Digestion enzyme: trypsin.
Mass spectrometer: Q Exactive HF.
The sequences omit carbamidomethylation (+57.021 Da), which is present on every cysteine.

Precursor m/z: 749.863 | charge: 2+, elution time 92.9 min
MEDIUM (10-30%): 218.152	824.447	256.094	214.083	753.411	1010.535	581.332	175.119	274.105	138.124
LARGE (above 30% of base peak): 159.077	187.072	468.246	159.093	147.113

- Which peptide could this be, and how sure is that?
  DASGSAWATALSYAK
Probability correct: 99%

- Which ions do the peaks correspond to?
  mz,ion
147.11,y1
159.08,a2
159.09,imm(W)
187.07,b2
218.15,y2
256.09,b3-H2O
274.11,b3
468.25,y4
581.33,y5
753.41,y7
824.45,y8
1010.54,y9

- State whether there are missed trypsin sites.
  No, none.

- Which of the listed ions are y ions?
  y1, y2, y4, y5, y7, y8 and y9.